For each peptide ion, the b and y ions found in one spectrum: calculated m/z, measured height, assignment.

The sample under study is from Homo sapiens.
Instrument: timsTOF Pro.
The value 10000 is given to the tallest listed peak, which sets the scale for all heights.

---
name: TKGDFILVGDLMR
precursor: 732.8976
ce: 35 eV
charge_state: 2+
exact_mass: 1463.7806
mass: [230.150, 287.171, 402.198, 419.243, 549.267, 591.292, 662.351, 690.360, 775.435, 803.444, 874.503, 916.528, 1046.552, 1063.597, 1178.624, 1235.645]
height: [10000, 8335, 9092, 3484, 6362, 3030, 9243, 2878, 3181, 1364, 3333, 8789, 8335, 3030, 8789, 4697]
label: ["b2", "b3", "b4", "y3", "b5", "y5", "b6", "y6", "b7", "y7", "b8", "y8", "b10", "y9", "y10", "y11"]

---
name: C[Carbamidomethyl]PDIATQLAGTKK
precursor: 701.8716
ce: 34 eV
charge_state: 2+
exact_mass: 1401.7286
mass: [373.118, 433.277, 486.202, 504.314, 557.239, 617.398, 745.457, 786.345, 846.504, 899.429, 917.541, 1030.625, 1145.652, 1256.630]
height: [10000, 5142, 6284, 8428, 6855, 9429, 3999, 5142, 1714, 2856, 7856, 7427, 3000, 6143]
label: ["b3", "y4", "b4", "y5", "b5", "y6", "y7", "b7", "y8", "b8", "y9", "y10", "y11", "b12"]

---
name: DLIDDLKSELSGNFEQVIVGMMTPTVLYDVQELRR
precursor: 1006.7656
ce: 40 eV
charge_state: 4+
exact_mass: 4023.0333
mass: [229.118, 444.304, 458.254, 572.256, 685.340, 696.386, 700.849, 744.912, 795.436, 800.474, 813.435, 838.904, 860.956, 902.934, 926.476, 952.468, 954.987, 1004.521, 1009.010, 1029.510, 1061.063, 1087.055, 1110.598, 1142.594, 1152.575, 1174.627, 1239.148, 1367.669, 1400.690, 1441.731, 1547.759, 1562.794, 1676.801]
height: [1356, 814, 2249, 349, 1899, 775, 1589, 1318, 737, 1628, 1047, 1279, 2365, 1318, 1938, 4302, 10000, 2209, 1666, 853, 775, 698, 2170, 1666, 349, 4148, 2673, 3140, 2404, 853, 349, 349, 775]
label: ["b2", "y3", "y7(2+)", "b5", "b6", "y11(2+)", "b13(2+)", "y12(2+)", "y13(2+)", "y6", "b7", "b15(2+)", "y14(2+)", "b16(2+)", "y15(2+)", "b17(2+)", "y16(2+)", "y17(2+)", "b18(2+)", "b9", "y18(2+)", "b20(2+)", "y19(2+)", "b10", "b21(2+)", "y20(2+)", "y21(2+)", "b25(2+)", "b13", "y25(2+)", "b14", "y27(2+)", "b15"]

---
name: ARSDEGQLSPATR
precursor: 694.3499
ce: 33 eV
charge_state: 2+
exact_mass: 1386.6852
mass: [430.204, 444.257, 644.373, 958.495, 1160.554, 1213.581]
height: [8525, 10000, 5576, 1476, 4099, 7539]
label: ["b4", "y4", "y6", "y9", "y11", "b12"]

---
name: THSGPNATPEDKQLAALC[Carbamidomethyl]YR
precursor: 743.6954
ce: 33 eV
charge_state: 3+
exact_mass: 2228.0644
mass: [433.731, 594.263, 732.369, 738.857, 866.437, 992.443, 1027.984, 1363.624]
height: [5229, 3027, 5688, 5137, 3579, 10000, 6328, 3394]
label: ["y7(2+)", "b6", "y12(2+)", "b14(2+)", "b17(2+)", "b10", "b19(2+)", "b13"]

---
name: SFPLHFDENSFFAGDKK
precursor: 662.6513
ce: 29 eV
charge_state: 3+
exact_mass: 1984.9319
mass: [235.108, 275.208, 333.184, 406.719, 447.256, 450.235, 507.256, 518.293, 544.246, 571.777, 629.291, 665.362, 702.825, 771.355, 812.430, 827.897, 876.423, 899.462, 973.441, 1013.505, 1087.484, 1142.548, 1174.516, 1257.575, 1321.585, 1404.643]
height: [5713, 3999, 10000, 3904, 857, 5049, 2190, 3999, 3999, 5522, 4285, 8096, 3142, 4856, 2190, 4951, 6572, 2476, 3713, 2000, 2761, 5332, 2761, 2000, 4570, 952]
label: ["b2", "y2", "y6(2+)", "y7(2+)", "y4", "y8(2+)", "y9(2+)", "y5", "b9(2+)", "y10(2+)", "y11(2+)", "y6", "y12(2+)", "y13(2+)", "y7", "y14(2+)", "y15(2+)", "y8", "b8", "y9", "b9", "y10", "b10", "y11", "b11", "y12"]